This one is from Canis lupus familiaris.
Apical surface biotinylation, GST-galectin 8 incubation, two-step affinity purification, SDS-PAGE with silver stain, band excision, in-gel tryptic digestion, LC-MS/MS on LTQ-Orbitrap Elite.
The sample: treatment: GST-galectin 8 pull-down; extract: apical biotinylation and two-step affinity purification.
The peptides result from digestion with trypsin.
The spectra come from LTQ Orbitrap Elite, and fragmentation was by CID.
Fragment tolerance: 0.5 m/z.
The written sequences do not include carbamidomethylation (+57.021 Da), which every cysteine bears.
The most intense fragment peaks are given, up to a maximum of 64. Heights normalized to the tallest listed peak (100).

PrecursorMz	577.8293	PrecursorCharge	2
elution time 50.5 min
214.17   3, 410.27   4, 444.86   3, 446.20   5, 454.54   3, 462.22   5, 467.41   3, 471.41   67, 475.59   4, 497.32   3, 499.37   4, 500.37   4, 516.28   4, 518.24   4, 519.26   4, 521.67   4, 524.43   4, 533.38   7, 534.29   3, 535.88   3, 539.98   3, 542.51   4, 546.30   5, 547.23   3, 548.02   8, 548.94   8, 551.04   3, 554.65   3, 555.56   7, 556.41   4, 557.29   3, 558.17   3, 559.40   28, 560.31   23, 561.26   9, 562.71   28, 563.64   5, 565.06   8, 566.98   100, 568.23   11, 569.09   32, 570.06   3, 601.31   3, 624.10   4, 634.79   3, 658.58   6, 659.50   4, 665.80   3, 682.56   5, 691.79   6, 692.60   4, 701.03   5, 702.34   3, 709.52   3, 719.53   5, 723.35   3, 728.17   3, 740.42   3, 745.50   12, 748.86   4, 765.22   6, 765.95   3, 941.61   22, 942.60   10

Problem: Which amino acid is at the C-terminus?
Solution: Arginine [R].

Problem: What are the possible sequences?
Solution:
#1 VNPVSVLEAAR, 99%

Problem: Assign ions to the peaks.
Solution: 446.20 [y4], 559.40 [y5], 745.50 [y7], 941.61 [y9], 471.41 [y9++], 214.17 [b2], 410.27 [b4], 497.32 [b5], 709.52 [b7], 569.09 [parent-H2O++], 942.60 [y9 13C]

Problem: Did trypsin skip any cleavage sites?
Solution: Zero.

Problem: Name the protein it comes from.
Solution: Peroxiredoxin-like 2A (PRXL2A, A0A8C0TTQ5), residues 467 to 477; number of other genes with the same peptide: 1.

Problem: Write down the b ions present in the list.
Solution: b2, b4, b5 and b7.